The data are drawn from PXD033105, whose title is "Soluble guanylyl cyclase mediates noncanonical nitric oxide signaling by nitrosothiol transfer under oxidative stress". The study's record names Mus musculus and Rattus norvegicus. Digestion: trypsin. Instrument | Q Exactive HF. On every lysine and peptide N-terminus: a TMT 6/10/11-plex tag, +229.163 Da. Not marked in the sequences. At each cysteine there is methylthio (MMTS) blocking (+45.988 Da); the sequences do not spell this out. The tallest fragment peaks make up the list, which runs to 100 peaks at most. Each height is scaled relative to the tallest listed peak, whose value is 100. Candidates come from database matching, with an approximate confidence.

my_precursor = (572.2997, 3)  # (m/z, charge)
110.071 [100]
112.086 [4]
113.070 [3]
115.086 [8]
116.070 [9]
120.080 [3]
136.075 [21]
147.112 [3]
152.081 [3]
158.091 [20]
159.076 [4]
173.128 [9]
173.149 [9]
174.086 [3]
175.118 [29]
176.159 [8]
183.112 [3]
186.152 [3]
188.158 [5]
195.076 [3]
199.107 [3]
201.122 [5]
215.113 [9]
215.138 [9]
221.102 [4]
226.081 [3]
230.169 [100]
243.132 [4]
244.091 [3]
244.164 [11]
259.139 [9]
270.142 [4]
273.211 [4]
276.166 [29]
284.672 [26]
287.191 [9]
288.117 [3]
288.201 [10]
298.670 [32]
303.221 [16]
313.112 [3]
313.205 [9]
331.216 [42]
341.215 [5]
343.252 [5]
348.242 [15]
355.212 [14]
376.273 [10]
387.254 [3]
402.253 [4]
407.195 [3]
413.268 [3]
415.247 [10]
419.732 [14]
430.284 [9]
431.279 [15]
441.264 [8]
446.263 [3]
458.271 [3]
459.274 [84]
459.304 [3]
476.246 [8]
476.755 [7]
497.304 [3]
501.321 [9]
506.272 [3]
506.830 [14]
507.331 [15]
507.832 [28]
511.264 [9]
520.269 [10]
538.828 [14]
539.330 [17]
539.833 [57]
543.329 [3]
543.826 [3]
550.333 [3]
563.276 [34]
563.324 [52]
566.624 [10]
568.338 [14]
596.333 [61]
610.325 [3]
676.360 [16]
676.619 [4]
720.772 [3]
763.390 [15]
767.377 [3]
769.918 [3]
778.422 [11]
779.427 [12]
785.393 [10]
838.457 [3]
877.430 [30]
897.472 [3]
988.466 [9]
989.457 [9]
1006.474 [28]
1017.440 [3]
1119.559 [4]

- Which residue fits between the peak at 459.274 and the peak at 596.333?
  Taking the difference yields 137.059, in agreement with histidine (H), residue mass 137.059.

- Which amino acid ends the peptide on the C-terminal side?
  Residue: arginine (R).

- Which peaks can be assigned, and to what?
  y1 +R = 175.118; y2 +T = 276.166; y4 +AE = 476.246; y5 +S = 563.276; y6 +L = 676.360; y7 +S = 763.390; y8 +N = 877.430; y9 +E = 1006.474; y10 +L = 1119.559; b1 +T = 331.216; b2 +Q = 459.274; b3 +H = 596.333; b3²⁺ = 298.670; b4²⁺ +L = 355.212; b5 +E = 838.457; b5²⁺ = 419.732; b6²⁺ +N = 476.755; b7²⁺ +S = 520.269; y1-NH3 = 158.091; y2-NH3 = 259.139; y9-H2O = 988.466; y9-NH3 = 989.457; b2-H2O = 441.264; b7-H2O²⁺ = 511.264; a1 = 303.221; a2 = 431.279; a3 = 568.338; prec-NH3³⁺ = 566.624; int(SA) = 159.076; int(SL-CO) = 173.128; int(SL-H2O) = 183.112; int(SL) = 201.122; int(LE-CO) = 215.138; int(EN-H2O) = 226.081; int(LE) = 243.132; int(EN) = 244.091; int(SAE) = 288.117; imm. H = 110.071; imm. R-NH3 = 112.086; whole tag = 230.169

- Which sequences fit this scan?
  {"TQHLENSLSAETR": "confident"}

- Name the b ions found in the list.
  b1, b2, b3, b4, b5, b6 and b7.

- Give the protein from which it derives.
  Macoilin (Maco1, Q7TQE6, Mus musculus), residues 565 to 577 (other genes whose proteins hold it: 1).

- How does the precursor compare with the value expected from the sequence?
  Since the calculated m/z is 572.3022, the error works out to -4.4 ppm.

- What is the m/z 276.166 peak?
  m/z 276.166 is assigned as y2, that is, the last 2 residues (TR), charge 1+.